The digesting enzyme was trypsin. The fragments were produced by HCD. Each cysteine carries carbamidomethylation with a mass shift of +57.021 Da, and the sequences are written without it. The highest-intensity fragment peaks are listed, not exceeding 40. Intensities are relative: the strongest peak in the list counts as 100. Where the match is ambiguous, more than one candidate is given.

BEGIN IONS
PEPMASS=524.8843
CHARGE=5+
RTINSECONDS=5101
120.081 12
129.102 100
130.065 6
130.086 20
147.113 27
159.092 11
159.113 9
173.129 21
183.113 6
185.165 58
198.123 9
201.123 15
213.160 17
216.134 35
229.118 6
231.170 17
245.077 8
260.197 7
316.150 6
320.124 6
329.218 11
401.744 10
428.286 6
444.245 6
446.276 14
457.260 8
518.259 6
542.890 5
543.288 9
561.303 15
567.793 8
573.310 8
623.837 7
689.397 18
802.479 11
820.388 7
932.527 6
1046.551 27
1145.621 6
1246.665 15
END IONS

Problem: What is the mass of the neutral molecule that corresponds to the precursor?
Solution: 2619.385 Da, from (m/z − 1.00728) × 5.

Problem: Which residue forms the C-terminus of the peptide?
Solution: Lysine, symbol K.

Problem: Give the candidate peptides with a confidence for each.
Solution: IVSKIDGDKDGFVTVDELKDWIK
Chance of being right: 99%

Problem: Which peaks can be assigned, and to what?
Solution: 147.113 y1, 260.197 y2, 446.276 y3, 561.303 y4, 689.397 y5, 802.479 y6, 401.744 y6^2+, 1046.551 y8, 1145.621 y9, 573.310 y9^2+, 1246.665 y10, 623.837 y10^2+, 213.160 b2, 428.286 b4, 129.102 y1-H2O, 130.086 y1-NH3, 543.288 y4-H2O, 457.260 y7-H2O^2+, 185.165 a2, 173.129 internal VT-CO, 183.113 internal VT-H2O, 198.123 internal SK-H2O, 201.123 internal VT, 216.134 internal SK, 229.118 internal ID, 245.077 internal DE, 316.150 internal TVD, 320.124 internal DGF, 329.218 internal SKI, 444.245 internal SKID, 120.081 F immonium, 159.092 W immonium

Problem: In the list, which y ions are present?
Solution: y1, y2, y3, y4, y5, y6, y8, y9 and y10.

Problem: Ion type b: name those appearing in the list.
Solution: b2 and b4.